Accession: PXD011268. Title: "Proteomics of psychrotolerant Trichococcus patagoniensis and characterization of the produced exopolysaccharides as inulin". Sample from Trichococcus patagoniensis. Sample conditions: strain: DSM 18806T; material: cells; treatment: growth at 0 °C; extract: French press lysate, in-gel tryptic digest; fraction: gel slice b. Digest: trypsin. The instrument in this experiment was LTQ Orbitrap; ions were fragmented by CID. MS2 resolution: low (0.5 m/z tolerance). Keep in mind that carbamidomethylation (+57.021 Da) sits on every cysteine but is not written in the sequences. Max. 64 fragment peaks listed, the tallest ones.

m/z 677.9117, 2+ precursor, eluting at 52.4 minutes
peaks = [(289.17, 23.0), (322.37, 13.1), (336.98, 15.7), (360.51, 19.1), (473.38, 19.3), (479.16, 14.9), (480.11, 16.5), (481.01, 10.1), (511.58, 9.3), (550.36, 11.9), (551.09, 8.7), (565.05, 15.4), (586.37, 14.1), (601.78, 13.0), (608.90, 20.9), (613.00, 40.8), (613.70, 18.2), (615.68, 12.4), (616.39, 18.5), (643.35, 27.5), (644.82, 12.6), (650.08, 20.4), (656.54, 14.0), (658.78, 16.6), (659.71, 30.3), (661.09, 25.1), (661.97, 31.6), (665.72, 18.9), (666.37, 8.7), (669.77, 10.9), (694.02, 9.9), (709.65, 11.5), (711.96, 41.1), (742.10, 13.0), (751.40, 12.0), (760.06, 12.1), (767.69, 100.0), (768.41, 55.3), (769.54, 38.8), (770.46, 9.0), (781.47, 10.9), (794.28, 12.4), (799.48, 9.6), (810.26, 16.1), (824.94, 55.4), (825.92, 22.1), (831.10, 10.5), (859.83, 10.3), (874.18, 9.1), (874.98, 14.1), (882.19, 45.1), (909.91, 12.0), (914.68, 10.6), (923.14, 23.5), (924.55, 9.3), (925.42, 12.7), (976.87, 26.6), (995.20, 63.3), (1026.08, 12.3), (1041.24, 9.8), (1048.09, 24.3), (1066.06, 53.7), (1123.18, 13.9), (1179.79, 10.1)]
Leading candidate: SIIIDAVGLLAGGR [high]
Modifications: none; Elemental formula: C60H107N17O18; Calculated monoisotopic mass: 1353.7980 Da; Bonds covered: 4 of 13; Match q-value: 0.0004; Protein: DNA repair protein RecN (C8U37_10989, A0A2T5IKI4); Measured neutral mass: 1353.809 Da; Residues whose order the peaks leave open: S1-V7, L10-A11, G12-R14
Identified fragments: 289.17: y3, 473.38: y5, 586.37: y6, 643.35: y7, 322.37: y7²⁺, 751.40: b8-H2O